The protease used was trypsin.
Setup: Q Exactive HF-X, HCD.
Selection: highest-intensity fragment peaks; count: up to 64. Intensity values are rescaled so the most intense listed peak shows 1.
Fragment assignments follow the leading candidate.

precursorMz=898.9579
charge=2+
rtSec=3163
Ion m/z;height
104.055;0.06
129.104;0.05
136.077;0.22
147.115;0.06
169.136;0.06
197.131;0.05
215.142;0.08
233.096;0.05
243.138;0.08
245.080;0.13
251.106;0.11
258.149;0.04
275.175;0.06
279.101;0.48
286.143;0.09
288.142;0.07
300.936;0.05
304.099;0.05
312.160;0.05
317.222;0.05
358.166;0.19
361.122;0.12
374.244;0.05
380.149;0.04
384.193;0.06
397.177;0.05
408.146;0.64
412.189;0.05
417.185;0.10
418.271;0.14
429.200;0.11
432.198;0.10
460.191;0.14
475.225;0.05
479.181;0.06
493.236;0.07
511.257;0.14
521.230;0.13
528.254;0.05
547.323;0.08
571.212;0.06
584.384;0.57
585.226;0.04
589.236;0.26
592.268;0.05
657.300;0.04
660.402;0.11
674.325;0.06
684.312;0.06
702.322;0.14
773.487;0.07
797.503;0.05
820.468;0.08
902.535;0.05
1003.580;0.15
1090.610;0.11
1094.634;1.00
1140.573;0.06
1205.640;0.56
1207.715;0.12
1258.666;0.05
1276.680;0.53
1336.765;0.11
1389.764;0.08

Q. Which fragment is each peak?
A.
- y1 +K, 147.115
- y3 +GI, 317.222
- y4 +T, 418.271
- y6 +LE, 660.402
- y7 +I, 773.487
- y8 +E, 902.535
- y9 +T, 1003.580
- y10 +S, 1090.610
- y11 +N(+0.98), 1205.640
- y12 +A, 1276.680
- y13 +L, 1389.764
- b2 +YD, 279.101
- b3 +E, 408.146
- b4 +L, 521.230
- b5 +A, 592.268
- y1-H2O, 129.104
- y12-H2O, 1258.666
- a2, 251.106
- a3, 380.149
- a4, 493.236
- internal EL-CO, 215.142
- internal EL, 243.138
- internal DE, 245.080
- internal DEL, 358.166
- internal DELA, 429.200
- immonium Y, 136.077

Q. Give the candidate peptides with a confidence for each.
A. YDELAN(+0.98)STEILETGIK
Match probability: 0.99